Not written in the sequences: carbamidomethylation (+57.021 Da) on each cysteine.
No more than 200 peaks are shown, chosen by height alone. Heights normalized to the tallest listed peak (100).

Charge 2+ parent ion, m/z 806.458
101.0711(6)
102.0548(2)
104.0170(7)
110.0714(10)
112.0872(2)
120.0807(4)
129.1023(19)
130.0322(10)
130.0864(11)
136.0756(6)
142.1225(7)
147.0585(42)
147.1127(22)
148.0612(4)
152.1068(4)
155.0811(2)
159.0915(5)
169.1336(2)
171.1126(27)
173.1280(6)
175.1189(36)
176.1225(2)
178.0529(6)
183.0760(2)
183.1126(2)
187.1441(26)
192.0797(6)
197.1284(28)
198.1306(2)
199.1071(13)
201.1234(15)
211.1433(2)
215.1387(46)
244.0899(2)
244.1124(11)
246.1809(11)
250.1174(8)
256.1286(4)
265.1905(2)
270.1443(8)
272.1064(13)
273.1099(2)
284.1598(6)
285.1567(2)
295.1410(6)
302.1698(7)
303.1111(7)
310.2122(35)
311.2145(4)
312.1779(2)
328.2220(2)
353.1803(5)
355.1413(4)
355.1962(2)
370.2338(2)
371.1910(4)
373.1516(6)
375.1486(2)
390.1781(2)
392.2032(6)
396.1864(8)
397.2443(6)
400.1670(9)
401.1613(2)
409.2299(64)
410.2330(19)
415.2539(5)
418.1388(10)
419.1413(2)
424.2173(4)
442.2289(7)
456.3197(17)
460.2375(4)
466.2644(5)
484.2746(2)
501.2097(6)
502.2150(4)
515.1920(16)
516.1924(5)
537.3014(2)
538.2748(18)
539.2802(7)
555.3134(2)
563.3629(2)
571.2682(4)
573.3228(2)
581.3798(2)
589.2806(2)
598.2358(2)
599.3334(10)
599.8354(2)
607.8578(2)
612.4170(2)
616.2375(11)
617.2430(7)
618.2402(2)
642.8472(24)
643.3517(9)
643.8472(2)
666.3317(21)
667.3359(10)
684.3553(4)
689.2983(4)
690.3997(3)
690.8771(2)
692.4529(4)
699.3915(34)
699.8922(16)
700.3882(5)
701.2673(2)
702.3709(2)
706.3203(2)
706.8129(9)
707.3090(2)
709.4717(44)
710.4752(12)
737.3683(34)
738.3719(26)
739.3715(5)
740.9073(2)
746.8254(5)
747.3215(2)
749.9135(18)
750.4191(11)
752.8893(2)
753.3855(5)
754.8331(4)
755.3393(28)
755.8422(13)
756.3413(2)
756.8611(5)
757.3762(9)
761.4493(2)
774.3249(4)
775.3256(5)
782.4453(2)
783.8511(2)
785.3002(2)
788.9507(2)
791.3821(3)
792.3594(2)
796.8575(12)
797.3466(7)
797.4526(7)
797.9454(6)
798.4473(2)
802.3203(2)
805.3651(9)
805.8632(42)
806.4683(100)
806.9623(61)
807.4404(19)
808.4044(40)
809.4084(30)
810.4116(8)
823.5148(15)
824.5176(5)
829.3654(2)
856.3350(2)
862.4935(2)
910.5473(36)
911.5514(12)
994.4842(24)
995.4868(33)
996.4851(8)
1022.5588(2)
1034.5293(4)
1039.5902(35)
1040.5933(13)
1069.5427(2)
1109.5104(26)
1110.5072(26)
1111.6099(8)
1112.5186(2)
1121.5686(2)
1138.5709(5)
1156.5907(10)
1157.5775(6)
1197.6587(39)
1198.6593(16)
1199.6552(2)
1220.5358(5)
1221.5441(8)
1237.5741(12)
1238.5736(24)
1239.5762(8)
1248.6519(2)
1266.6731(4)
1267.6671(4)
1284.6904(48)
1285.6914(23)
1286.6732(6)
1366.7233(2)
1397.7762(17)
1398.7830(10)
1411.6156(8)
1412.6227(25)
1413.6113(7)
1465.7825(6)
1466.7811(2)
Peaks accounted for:
102.05,Imm-E
112.09,Imm-R-NH3
129.10,y1-H2O+
130.09,y1-NH3+
147.11,y1+
187.14,a2+
197.13,b2-H2O+
198.13,b2-H2O+ iso1
215.14,b2+
246.18,y2+
284.16,int. TLS-H2O
302.17,int. TLS
310.21,b3-H2O+
311.21,b3-H2O+ iso1
328.22,b3+
375.15,int. SSAE
397.24,b4-H2O+
415.25,b4+
456.32,y4+
484.27,b5-H2O+
555.31,b6-H2O+
563.36,int. PRPIV
573.32,b6+
599.33,y11++
599.84,y11++ iso1
612.42,y5+
642.85,y12++
643.35,y12++ iso1
643.85,y12++ iso2
684.36,b7-H2O+
690.88,y13-NH3++
699.39,y13++
699.89,y13++ iso1
700.39,y13++ iso2
702.37,b7+
709.47,y6+
710.48,y6+ iso1
740.91,y14-H2O++
749.91,y14++
750.42,y14++ iso1
797.45,precursor-H2O++
823.51,y7+
824.52,y7+ iso1
910.55,y8+
911.55,y8+ iso1
1022.56,y9-NH3+
1039.59,y9+
1040.59,y9+ iso1
1156.59,b11+
1197.66,y11+
1198.66,y11+ iso1
1199.66,y11+ iso2
1266.67,y12-H2O+
1267.67,y12-H2O+ iso1
1284.69,y12+
1285.69,y12+ iso1
1366.72,b13+
1397.78,y13+
1398.78,y13+ iso1
Best match: LTLSSAESNPRPIVK, 0.99
Formula: C70H122N20O23; Monoisotopic mass: 1610.8992 Da; Intensity explained: 35%; Bond coverage: 12 of 14; Protein's organism: Homo sapiens; Observed mass: 1610.901 Da; Residues the ladder does not order: S5-A6, P12-I13

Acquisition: Sample source (organism): Homo sapiens. Sample details: material: ejaculated spermatozoa. Cleaved with trypsin. How were the ions fragmented? By HCD.